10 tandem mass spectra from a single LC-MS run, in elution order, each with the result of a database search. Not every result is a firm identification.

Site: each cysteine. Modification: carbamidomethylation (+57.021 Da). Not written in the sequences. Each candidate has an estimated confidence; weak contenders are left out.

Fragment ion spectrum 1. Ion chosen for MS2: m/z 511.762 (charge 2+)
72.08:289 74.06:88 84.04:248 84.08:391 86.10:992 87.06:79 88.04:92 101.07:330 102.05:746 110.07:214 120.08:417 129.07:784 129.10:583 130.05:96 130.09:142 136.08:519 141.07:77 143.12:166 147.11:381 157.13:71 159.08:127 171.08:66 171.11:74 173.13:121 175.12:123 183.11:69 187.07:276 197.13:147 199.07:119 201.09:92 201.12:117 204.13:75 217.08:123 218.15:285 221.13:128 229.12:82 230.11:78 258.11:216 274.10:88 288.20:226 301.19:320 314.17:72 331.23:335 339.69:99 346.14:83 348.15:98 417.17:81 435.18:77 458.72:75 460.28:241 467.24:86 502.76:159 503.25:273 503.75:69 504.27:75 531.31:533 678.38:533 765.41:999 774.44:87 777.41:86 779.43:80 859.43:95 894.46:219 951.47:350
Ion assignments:
147.11: y1 +K
218.15: y2 +A
331.23: y3 +L
460.28: y4 +E
531.31: y5 +A
678.38: y6 +F
339.69: y6 2+
765.41: y7 +S
894.46: y8 +E
951.47: y9 +G
129.07: b2 +AG
258.11: b3 +E
129.10: y1-H2O
130.09: y1-NH3
201.12: y2-NH3
467.24: y9-H2O 2+
101.07: a2
230.11: a3
502.76: precursor-H2O 2+
159.08: GE-CO internal
187.07: GE internal
199.07: ES-H2O internal
201.09: AE internal
217.08: ES internal
274.10: GES internal
314.17: AEL internal
348.15: FAE internal
84.04: imm(E-H2O)
84.08: imm(K-NH3)
86.10: imm(L/I)
102.05: imm(E)
120.08: imm(F)
Assignment: AGESFAELAK, firm
Calculated mass: 1021.5080 Da; Residues whose order the peaks leave open: none

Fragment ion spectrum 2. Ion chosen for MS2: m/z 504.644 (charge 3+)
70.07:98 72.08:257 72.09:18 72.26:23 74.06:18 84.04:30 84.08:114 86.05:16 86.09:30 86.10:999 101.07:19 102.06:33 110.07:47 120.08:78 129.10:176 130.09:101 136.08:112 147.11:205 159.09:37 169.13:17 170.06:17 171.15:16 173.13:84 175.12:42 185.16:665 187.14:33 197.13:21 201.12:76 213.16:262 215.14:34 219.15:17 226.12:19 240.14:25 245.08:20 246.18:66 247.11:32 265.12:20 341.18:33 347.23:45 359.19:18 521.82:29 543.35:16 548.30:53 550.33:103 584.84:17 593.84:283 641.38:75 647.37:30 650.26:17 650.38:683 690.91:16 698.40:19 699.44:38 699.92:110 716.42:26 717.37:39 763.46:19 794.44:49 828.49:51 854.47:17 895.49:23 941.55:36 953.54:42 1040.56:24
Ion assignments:
147.11: y1 +K
74.06: y1 2+
246.18: y2 +V
347.23: y3 +T
543.35: y5 +PV
699.44: y6 +R
828.49: y7 +E
521.82: y9 2+ +TI
550.33: y10 2+ +G
593.84: y11 2+ +S
650.38: y12 2+ +L
699.92: y13 2+ +V
213.16: b2 +IV
129.10: y1-H2O
130.09: y1-NH3
215.14: y4-NH3 2+
584.84: y11-H2O 2+
641.38: y12-H2O 2+
690.91: y13-H2O 2+
185.16: a2
169.13: PV-CO internal
173.13: LS-CO internal
197.13: PV internal
201.12: LS internal
359.19: LSGT internal
70.07: imm(P)
72.08: imm(V)
84.04: imm(E-H2O)
84.08: imm(K-NH3)
86.10: imm(L/I)
102.06: imm(E)
Assignment: IVLSGTIERPVTVK, firm
Calculated mass: 1510.9083 Da; Residues whose order the peaks leave open: T6-I7, P10-V11

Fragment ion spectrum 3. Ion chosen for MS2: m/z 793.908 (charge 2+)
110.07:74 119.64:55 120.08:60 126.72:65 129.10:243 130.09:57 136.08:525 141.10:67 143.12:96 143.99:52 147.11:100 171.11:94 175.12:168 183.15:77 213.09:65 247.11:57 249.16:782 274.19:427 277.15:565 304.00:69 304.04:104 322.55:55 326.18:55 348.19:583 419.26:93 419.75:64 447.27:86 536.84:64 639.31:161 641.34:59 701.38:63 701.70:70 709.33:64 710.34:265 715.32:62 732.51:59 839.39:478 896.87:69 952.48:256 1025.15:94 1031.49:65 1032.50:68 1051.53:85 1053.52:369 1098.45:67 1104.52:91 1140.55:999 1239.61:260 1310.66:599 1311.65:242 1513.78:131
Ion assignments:
175.12: y1 +R
274.19: y2 +V
639.31: y5 +SYD
710.34: y6 +A
839.39: y7 +E
952.48: y8 +L
1053.52: y9 +T
1140.55: y10 +S
1239.61: y11 +V
1310.66: y12 +A
277.15: b2 +YI
348.19: b3 +A
447.27: b4 +V
249.16: a2
419.26: a4
143.12: AV-CO internal
171.11: AV internal
136.08: imm(Y)
Assignment: YIAVSTLEASYDVR, firm
Calculated mass: 1585.7988 Da; Residues whose order the peaks leave open: Y1-I2, S10-D12

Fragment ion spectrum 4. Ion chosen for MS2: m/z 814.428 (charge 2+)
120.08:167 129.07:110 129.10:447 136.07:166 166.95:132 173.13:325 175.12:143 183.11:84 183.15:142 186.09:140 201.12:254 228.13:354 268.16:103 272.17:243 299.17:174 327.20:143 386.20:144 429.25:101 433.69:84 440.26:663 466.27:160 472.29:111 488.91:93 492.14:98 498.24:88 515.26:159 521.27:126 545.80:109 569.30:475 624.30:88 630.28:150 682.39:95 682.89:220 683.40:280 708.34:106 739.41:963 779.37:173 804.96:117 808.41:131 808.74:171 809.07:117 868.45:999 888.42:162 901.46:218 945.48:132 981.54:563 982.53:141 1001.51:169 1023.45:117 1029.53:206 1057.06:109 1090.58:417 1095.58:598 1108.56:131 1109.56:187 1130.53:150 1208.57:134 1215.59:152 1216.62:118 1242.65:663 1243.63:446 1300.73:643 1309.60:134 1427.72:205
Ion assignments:
175.12: y1 +R
272.17: y2 +P
440.26: y4 +PA
569.30: y5 +E
682.39: y6 +I
739.41: y7 +G
868.45: y8 +E
981.54: y9 +L
1095.58: y10 +N
1242.65: y11 +F
1427.72: y13 +GQ
201.12: b2 +SL
386.20: b4 +GQ
183.11: b2-H2O
515.26: b5-H2O
630.28: b6-NH3
173.13: a2
186.09: GQ internal
228.13: NL internal
299.17: LGQ internal
120.08: imm(F)
Assignment: SLGQFNLEGIEPAPR, firm
Calculated mass: 1626.8366 Da; Residues whose order the peaks leave open: S1-L2, G3-Q4, P12-A13

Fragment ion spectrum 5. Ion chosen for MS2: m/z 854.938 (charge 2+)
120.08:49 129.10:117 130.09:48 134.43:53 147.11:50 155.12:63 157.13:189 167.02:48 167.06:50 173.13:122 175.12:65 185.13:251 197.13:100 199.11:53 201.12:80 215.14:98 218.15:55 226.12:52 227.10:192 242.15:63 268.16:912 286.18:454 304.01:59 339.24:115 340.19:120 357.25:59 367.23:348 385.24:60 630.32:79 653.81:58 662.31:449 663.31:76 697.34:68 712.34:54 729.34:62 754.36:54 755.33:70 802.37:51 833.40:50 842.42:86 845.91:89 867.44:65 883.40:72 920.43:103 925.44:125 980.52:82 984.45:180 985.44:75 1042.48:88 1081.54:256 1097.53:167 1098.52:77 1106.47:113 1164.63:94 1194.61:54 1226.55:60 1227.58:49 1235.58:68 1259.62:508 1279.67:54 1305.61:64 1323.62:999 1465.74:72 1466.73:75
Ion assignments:
147.11: y1 +K
754.36: y6
867.44: y7 +I
980.52: y8 +I
1164.63: y10 +AL
1279.67: y11 +D
1465.74: y13 +GE
729.34: b7
842.42: b8 +I
129.10: y1-H2O
130.09: y1-NH3
226.12: b2-H2O
227.10: b2-NH3
845.91: precursor-H2O 2+
Assignment: DKGEDALIIYDDLTK, good
Calculated mass: 1707.8567 Da; Residues whose order the peaks leave open: D1-K2, G3-E4, A6-L7, Y10-T14
Looks chimeric with: ALTVPELTQQM(ox)FDAK/2 at m/z 854.43, with b2 185.13, y2 218.15, b3 286.18, b4 385.24, y6 755.33, y11 1323.62

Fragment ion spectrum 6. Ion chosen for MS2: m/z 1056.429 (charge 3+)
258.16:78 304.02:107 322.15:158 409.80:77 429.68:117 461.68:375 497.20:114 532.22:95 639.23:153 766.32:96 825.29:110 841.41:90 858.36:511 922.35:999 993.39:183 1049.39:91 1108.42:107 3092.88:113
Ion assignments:
322.15: y2 +M(ox)R
639.23: y5 +DSD
825.29: y7 +GE
922.35: y8 +P
461.68: y8 2+
993.39: y9 +A
497.20: y9 2+
1108.42: y10 +D
258.16: y2-CH4SO
429.68: y8-CH4SO 2+
Assignment: SAGDFGDVTFSLSDTDLDDTDAPGEDSDM(ox)R, tentative

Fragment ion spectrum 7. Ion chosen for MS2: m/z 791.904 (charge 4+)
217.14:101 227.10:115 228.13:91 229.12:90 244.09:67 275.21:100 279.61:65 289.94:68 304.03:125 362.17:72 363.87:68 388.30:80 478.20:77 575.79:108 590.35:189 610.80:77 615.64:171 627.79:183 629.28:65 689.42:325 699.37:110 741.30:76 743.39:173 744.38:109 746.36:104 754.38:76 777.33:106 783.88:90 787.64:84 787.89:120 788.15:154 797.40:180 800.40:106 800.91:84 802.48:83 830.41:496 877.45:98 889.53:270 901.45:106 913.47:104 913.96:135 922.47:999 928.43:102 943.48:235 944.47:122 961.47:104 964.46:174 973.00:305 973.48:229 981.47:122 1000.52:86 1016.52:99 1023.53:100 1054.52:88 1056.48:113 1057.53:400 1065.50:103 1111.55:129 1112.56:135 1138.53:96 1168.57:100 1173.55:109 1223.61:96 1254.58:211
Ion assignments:
275.21: y2 +KK
388.30: y3 +I
590.35: y5 +SD
689.42: y6 +V
889.53: y8 +SI
800.40: y14 2+
922.47: y16 2+ +PF
973.00: y17 2+ +T
1054.52: y18 2+ +Y
1111.55: y19 2+ +N
228.13: b3 +GVA
699.37: b7
830.41: b8 +M
943.48: b9 +I
1057.53: b10 +N
610.80: b11 2+ +Y
981.47: b18 2+
1138.53: b20 2+ +WQ
913.47: y16-H2O 2+
913.96: y16-NH3 2+
964.46: y17-NH3 2+
1065.50: b19-H2O 2+
1173.55: b21-NH3 2+
787.64: precursor-NH3 4+
229.12: DI internal
787.89: precursor-NH3 4+ isotope
Assignment: GVADKDIMINYTPFGHSDWQSIVSDIKK, good
Calculated mass: 3163.5648 Da; Residues whose order the peaks leave open: G1-A3, D4-I7, P13-F14, G15-D18, W19-Q20, S21-I22, S24-D25

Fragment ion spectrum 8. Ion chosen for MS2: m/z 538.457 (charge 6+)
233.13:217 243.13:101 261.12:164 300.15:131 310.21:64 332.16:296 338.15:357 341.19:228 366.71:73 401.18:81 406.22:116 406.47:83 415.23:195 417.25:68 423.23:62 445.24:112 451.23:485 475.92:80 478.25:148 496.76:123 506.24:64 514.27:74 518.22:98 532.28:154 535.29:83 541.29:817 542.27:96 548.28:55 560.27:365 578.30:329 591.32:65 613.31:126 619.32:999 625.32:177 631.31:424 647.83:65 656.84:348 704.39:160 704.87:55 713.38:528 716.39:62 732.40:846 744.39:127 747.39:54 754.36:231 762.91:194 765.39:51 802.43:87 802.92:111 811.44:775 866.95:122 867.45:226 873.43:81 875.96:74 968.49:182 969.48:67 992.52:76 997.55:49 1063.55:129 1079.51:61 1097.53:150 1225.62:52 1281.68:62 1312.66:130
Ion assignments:
341.19: y3 +HGK
478.25: y4 +H
625.32: y5 +F
754.36: y6 +E
867.45: y7 +L
968.49: y8 +T
1097.53: y9 +E
1225.62: y10 +K
613.31: y10 2+
1312.66: y11 +S
656.84: y11 2+
713.38: y12 2+ +I
475.92: y12 3+
762.91: y13 2+ +V
811.44: y14 2+ +P
541.29: y14 3+
875.96: y15 2+ +E
338.15: b3 +AHE
451.23: b4 +L
548.28: b5 +P
619.32: b6 +A
732.40: b7 +L
366.71: b7 2+
415.23: b8 2+ +P
992.52: b9 +Y
496.76: b9 2+
1063.55: b10 +A
532.28: b10 2+
802.92: b15 2+
647.83: y11-H2O 2+
704.87: y12-NH3 2+
802.43: y14-H2O 2+
866.95: y15-H2O 2+
406.22: b8-H2O 2+
423.23: a4
591.32: a6
233.13: PY-CO internal
243.13: EL internal
261.12: PY internal
300.15: AID internal
310.21: PVI internal
332.16: PYA internal
445.24: ALPY internal
560.27: PYAID internal
631.31: PYAIDA internal
Assignment: AHELPALPYAIDALEPVISKETLEFHHGK, firm
Calculated mass: 3224.6870 Da; Residues whose order the peaks leave open: A1-E3, I11-L14, H27-K29

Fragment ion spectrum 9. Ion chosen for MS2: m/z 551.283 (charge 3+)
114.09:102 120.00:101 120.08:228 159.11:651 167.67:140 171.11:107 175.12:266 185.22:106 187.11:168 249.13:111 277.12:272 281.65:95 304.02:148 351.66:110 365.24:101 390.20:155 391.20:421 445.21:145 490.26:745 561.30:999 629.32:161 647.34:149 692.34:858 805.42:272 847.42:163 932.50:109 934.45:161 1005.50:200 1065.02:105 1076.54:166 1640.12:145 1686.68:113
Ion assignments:
175.12: y1 +R
391.20: y3 +SE
490.26: y4 +V
561.30: y5 +A
692.34: y6 +M
805.42: y7 +L
1005.50: y9 +AE
1076.54: y10 +A
187.11: b2 +SV
647.34: b6
847.42: b8 +AE
445.21: b4-H2O
629.32: b6-H2O
159.11: a2
171.11: AV internal
249.13: FE-CO internal
277.12: FE internal
390.20: FEL internal
120.08: imm(F)
Assignment: SVFELAAELMAVSER, firm
Calculated mass: 1650.8287 Da; Residues whose order the peaks leave open: S1-V2, F3-L5, A7-E8, S13-E14

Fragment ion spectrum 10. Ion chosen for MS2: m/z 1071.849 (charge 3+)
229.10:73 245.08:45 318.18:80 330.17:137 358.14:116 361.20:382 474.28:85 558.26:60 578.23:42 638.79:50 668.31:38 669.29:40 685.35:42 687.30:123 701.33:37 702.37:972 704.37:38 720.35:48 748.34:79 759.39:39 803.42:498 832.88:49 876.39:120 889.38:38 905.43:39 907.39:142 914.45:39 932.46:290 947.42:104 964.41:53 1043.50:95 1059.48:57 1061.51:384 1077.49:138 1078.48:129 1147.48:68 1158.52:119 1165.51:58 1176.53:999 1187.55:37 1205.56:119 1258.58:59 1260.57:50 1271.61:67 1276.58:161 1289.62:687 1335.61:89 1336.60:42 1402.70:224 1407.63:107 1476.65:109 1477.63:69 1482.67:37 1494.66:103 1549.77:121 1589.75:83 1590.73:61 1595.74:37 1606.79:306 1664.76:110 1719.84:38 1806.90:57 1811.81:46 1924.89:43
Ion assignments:
361.20: y2 +WR
474.28: y3 +I
702.37: y5 +PM
803.42: y6 +T
932.46: y7 +E
1061.51: y8 +E
1176.53: y9 +D
1289.62: y10 +I
1402.70: y11 +L
1549.77: y12 +F
1606.79: y13 +G
1806.90: y15 +SI
330.17: b3 +SLE
558.26: b5 +PM
687.30: b6 +E
907.39: b8 +GY
964.41: b9 +G
1077.49: b10 +L
1205.56: b11 +Q
1276.58: b12 +A
1407.63: b13 +M
1494.66: b14 +S
1664.76: b16 +IG
685.35: y5-NH3
914.45: y7-H2O
1043.50: y8-H2O
1158.52: y9-H2O
1271.61: y10-H2O
669.29: b6-H2O
889.38: b8-H2O
1059.48: b10-H2O
1187.55: b11-H2O
1258.58: b12-H2O
1476.65: b14-H2O
1477.63: b14-NH3
229.10: PM internal
245.08: DE internal
318.18: IGF internal
358.14: EPM internal
578.23: PMEGY internal
Assignment: SLEPMEGYGLQAMSIGFLIDEETPMIWR, firm
Calculated mass: 3212.5232 Da; Residues whose order the peaks leave open: S1-E3, P4-M5, G7-Y8, P24-M25, W27-R28

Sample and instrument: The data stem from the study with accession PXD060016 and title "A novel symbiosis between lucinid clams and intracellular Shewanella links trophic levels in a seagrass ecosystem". Sample details: organism: Loripes orbiculatus with symbionts (Candidatus Thiodiazotropha taylori, Shewanella sp.); material: gill tissue; setting: intertidal seagrass sediment. Cleaved with trypsin. Acquired on Q Exactive HF with HCD.